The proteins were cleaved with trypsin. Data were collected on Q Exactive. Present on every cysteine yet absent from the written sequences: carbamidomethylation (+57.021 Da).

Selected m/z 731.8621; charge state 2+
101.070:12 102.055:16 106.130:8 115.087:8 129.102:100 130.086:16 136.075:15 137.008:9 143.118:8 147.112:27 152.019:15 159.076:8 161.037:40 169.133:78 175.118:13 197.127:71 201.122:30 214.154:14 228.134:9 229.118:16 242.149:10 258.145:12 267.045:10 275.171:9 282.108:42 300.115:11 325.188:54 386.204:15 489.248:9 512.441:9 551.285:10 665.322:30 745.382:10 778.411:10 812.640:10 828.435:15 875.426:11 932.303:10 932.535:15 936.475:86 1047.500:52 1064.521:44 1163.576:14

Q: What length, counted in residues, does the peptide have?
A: Its length is 13 residues.

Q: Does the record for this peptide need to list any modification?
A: The answer is no.

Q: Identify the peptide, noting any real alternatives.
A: DSPVQGTINFEQK [very high]

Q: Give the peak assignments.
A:
129.102  y1-H2O
936.475  y8
325.188  internal-PVQ
1047.500  y9-NH3
1064.521  y9
282.108  b3-H2O
665.322  y5
147.112  y1
130.086  y1-NH3
102.055  Imm-E
386.204  y3-H2O
258.145  y2-NH3
101.070  Imm-Q
300.115  b3
778.411  y6
551.285  y4
275.171  y2

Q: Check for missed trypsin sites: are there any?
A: No missed sites.